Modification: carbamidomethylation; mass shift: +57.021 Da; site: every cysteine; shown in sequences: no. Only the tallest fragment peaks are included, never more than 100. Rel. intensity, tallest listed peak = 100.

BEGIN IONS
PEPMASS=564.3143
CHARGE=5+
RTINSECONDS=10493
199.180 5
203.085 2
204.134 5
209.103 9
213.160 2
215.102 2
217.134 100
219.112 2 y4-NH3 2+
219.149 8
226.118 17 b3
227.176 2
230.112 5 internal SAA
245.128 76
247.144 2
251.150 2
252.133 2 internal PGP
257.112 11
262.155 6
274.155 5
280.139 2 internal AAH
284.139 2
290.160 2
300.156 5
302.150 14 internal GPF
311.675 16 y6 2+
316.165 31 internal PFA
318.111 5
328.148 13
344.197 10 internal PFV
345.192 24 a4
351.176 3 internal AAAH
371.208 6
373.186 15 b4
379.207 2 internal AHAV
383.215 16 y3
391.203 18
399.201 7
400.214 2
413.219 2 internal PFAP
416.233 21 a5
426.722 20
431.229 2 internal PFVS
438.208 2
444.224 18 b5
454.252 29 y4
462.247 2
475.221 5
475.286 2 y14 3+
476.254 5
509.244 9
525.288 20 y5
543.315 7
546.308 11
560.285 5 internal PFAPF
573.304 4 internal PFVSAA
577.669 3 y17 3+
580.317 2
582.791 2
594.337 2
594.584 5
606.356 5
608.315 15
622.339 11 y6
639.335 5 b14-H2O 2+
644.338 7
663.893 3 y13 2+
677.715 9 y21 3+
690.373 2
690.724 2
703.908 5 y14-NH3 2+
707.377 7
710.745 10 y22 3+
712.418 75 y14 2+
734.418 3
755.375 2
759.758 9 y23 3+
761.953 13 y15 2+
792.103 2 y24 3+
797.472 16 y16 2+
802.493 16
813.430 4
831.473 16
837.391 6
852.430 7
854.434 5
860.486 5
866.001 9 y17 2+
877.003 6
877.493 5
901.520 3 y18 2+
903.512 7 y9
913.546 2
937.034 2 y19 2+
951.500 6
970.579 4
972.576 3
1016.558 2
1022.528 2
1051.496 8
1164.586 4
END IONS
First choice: AGPFAPFVSAAAHAVPGPLRPLAPAAAHR, probability 99%
Chemical formula: C131H201N39O31
Calculated monoisotopic mass: 2816.5351 Da
Explained intensity: 46%
Backbone bonds with an ion: 18 of 28
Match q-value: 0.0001
Neutral mass: 2816.535 Da
Residues whose order the peaks leave open: A1-P3, S9-A10, G17-R20, P21-A23, A27-R29
Likely co-fragmented peptide: KSDVLLGFPQLQAFK (3+, m/z 564.32): b5 at 543.315, y6 at 734.418, y7 at 831.473, b8 at 860.486

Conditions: Taxon: Taeniopygia guttata. Experimental condition: run type: fraction series; extract: RIPA buffer protein extract, SDS-PAGE in-gel tryptic digest. Proteins were proteolysed with trypsin. Instrument used: Q Exactive. Fragmentation used: HCD.